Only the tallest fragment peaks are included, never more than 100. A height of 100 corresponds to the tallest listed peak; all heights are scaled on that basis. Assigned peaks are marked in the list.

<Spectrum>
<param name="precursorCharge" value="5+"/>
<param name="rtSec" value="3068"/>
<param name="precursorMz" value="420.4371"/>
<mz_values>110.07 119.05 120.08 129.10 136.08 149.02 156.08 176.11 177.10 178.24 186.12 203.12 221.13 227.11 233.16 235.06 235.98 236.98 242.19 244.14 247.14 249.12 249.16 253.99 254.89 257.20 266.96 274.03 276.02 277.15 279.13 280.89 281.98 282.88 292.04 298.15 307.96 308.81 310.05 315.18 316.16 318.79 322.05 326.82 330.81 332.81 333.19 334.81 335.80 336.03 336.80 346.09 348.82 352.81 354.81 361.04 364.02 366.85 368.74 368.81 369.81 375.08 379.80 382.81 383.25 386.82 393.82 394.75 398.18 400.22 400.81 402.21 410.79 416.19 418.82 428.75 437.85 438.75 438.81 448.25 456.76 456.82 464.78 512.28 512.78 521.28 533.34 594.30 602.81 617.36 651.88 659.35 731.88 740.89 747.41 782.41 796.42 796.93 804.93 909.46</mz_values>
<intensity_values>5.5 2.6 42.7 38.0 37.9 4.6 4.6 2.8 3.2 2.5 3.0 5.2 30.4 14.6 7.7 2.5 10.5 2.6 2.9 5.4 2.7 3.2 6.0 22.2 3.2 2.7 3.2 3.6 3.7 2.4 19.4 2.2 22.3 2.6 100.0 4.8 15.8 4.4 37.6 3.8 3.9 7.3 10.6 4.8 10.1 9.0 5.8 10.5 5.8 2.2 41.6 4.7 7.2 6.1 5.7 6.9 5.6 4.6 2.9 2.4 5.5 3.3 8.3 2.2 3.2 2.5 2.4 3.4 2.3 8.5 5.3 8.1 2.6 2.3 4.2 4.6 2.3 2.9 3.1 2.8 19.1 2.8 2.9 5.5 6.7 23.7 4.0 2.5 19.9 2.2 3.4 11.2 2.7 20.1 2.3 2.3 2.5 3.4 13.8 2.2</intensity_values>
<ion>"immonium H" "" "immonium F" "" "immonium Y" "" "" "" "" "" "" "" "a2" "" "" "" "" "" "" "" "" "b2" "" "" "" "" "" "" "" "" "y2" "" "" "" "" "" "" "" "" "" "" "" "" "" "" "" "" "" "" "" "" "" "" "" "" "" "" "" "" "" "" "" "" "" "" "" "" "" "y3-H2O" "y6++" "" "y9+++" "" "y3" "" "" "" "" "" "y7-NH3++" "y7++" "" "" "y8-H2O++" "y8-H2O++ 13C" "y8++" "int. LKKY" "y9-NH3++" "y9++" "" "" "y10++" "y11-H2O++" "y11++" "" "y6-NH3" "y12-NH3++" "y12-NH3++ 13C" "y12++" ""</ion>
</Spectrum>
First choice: TFLKKYLYEIARRHPY
How sure: secure
Alternative assignments: none
Mods: none; Theoretical neutral mass: 2097.1524 Da; Precursor mass error: -1.5 ppm; Intensity explained: 34%; From protein: Albumin (ALB, P02768); Observed mass: 2097.149 Da; Order not shown by the fragments: T1-F2, L3-K4, A11-R13, P15-Y16

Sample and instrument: The analysed material came from Homo sapiens. HLA ligandomics of clear cell renal cell carcinoma tumors, paired non-tumor kidney tissue and benign tissues was used to find tumor-exclusive HLA-presented peptides. These were intersected with ccRCC-enriched pathway genes from transcriptomics to propose immunotherapy targets. Sample details: material: tumor tissue; clinical group: clear cell renal cell carcinoma; extract: HLA class II peptides (Tü39 and L243 immunoprecipitation). A protease was not used on the sample before the peptides were measured. Fragment spectra were generated by HCD and measured on LTQ Orbitrap.